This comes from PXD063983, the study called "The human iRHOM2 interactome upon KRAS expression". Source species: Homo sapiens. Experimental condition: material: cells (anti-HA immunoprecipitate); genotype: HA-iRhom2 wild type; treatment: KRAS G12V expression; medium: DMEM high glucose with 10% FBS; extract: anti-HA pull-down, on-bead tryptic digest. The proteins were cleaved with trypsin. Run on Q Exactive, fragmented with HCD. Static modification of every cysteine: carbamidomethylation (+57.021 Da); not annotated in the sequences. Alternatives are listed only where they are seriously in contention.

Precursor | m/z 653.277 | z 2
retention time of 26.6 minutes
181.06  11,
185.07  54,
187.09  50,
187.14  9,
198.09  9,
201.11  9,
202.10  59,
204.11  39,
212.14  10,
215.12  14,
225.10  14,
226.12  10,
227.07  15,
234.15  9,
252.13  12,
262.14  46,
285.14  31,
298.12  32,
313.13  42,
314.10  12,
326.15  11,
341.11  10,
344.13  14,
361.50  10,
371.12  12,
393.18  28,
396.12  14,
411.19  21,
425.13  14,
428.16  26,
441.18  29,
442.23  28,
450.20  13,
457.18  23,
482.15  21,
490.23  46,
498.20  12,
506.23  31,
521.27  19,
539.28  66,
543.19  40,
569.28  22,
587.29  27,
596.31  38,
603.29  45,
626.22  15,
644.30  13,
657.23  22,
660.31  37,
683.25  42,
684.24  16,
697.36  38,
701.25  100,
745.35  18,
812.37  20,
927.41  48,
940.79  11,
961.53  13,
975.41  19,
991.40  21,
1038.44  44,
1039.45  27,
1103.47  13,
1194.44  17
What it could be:
* WQDDTGPPM[Oxidation]DK (75%)
* W[Oxidation]QDDTGPPMDK (15%)
The fragments leave the site open.
Source protein: Inactive rhomboid protein 2 (RHBDF2, Q6PJF5) | Taxon: Homo sapiens
Assigned peaks (best match): 262.14 [y2], 298.12 [b2-NH3], 442.23 [y4-CH4SO], 506.23 [y4], 539.28 [y5-CH4SO], 596.31 [y6-CH4SO], 603.29 [y5], 660.31 [y6], 697.36 [y7-CH4SO], 927.41 [y9-CH4SO], 991.40 [y9]